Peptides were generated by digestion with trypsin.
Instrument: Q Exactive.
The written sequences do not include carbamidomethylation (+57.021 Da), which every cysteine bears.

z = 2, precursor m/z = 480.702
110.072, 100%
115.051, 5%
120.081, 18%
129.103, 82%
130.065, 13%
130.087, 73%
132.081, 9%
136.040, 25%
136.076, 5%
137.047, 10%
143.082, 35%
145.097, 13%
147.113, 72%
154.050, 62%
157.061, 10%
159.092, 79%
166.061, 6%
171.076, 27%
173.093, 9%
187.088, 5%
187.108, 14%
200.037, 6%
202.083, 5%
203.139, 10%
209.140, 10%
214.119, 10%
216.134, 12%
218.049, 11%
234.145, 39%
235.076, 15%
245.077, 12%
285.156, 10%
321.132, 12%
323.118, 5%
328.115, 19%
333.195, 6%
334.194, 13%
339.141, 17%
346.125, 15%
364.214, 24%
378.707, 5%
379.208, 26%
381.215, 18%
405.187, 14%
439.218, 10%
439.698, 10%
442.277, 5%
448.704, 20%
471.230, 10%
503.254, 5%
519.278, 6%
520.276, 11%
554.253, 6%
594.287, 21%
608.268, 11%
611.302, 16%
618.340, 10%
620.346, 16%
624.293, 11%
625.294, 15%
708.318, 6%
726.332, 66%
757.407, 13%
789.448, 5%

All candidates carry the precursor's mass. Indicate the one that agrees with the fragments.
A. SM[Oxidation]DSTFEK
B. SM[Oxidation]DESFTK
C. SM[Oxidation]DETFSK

Choose C, SM[Oxidation]DETFSK. Per candidate, the matched b and y ions number 4 for A, 4 for B and 6 for C.

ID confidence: 99%
Fragment matches: 120.081 = immonium F; 129.103 = y1-H2O; 130.087 = y1-NH3; 147.113 = y1; 171.076 = b2-CH4SO; 216.134 = y2-H2O; 234.145 = y2; 235.076 = b2; 328.115 = internal DET-H2O; 346.125 = internal DET; 381.215 = y3; 448.704 = prec-CH4SO^2+; 611.302 = y5; 708.318 = y6-H2O; 726.332 = y6